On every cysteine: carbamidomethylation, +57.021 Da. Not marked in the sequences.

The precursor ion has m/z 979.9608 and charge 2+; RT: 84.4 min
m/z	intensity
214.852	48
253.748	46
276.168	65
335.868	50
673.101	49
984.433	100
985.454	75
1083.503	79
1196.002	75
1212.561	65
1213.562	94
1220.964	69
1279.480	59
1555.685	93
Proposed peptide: FKEDVQEVTAGYECGVK [good]
Mods: only the fixed ones
Molecular formula: C85H131N21O30S
Calculated mass: 1957.9091 Da
Precursor mass error: -1.1 ppm
Share of listed intensity explained: 42%
Bond coverage: 4 of 16
Observed mass: 1957.907 Da
Order taken from the database: F1-K2, E3-Q6, T9-K17
Labelled peaks: [(984.433, "y9"), (1083.503, "y10"), (1212.561, "y11"), (276.168, "b2"), (1213.562, "y11 isotope")]

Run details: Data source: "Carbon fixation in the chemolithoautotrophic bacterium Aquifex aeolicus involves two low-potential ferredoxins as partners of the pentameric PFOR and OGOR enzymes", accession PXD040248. The sample derives from Aquifex aeolicus. The sample was digested using trypsin. Tandem mass spectra were obtained on Q Exactive by means of HCD fragmentation.